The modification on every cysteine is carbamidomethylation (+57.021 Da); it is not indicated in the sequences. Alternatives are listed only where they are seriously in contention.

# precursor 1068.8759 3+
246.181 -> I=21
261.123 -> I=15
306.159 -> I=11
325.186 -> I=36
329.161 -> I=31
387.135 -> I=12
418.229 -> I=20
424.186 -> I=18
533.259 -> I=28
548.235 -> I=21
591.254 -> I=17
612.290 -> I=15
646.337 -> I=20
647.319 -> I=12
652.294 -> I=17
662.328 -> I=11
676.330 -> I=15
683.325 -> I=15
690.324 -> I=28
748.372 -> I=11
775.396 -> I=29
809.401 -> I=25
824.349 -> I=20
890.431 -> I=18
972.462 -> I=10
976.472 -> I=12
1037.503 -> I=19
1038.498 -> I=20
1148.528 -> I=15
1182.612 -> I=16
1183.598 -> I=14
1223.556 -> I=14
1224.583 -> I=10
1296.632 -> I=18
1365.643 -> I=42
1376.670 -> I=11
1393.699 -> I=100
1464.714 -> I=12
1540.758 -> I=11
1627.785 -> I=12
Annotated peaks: y2 +VK (246.181), y4 +GD (418.229), y5 +D (533.259), y6 +I (646.337), y7 +Y (809.401), y8 +Y (972.462), y10 +LP (1182.612), y11 +N (1296.632), y12 +P (1393.699), y13 +F (1540.758), y14 +S (1627.785), b3 +AAW (329.161), b5 +FD (591.254), b6 +V (690.324), b12 (1365.643), b12^2 (683.325), b13 +V (1464.714), y12-NH3 (1376.670), a6 (662.328), int(PY) (261.123), int(PNL) (325.186), int(PYY) (424.186), int(PSFTD) (548.235), int(PYYID) (652.294)
Top hit: AAWFDVKPSFTDVLSFPNLPYYIDGDVK - strong, 90%
Modifications: none; Calculated mass: 3203.5856 Da; Mass error: +6.3 ppm; Share of listed intensity explained: 69%; Bonds covered: 16 of 27; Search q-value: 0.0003; Protein match: glutathione transferase (DPMN_000426, A0A9D4MI44); Neutral mass: 3203.606 Da; Residues whose order the peaks leave open: A1-W3, F4-D5, K7-D12, L19-P20, G25-D26, V27-K28

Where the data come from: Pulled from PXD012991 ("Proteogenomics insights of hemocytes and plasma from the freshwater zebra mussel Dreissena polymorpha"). The analysed material came from Dreissena polymorpha. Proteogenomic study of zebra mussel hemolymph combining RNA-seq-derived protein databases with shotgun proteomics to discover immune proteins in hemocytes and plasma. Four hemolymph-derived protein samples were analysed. Protein cleavage by trypsin. Mass spectrometer used: Q Exactive.